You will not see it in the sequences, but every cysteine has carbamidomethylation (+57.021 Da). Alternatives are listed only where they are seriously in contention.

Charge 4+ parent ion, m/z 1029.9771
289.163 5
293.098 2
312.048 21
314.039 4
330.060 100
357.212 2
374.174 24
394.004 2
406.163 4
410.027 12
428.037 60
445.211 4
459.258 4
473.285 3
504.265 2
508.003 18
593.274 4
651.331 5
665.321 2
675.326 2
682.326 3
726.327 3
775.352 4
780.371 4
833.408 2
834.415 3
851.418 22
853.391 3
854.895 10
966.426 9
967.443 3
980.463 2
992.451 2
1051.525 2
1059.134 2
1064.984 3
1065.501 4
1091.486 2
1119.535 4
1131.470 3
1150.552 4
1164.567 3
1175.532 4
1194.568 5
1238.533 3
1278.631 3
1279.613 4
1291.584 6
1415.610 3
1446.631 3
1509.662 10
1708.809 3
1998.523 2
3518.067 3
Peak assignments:
mz,ion
357.212,y3-H2O
504.265,y4
651.331,y5
780.371,y6
833.408,y7-H2O
851.418,y7
854.895,y15++
966.426,y8
967.443,b18-H2O++
1065.501,y9
1164.567,y10
1279.613,y11
1509.662,y13
1708.809,y15
Hits:
1. LM[Oxidation]EIAQQQHAQQQAGSADASANNAKDDDVVDAEFEEVK	85%
Intensity explained: 20%
Bonds covered: 10 of 37
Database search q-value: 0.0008
Precursor neutral mass: 4115.879 Da
Residues the ladder does not order: L1-N23, A24-K25, E35-K38

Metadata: Enzymatic digestion was performed using trypsin.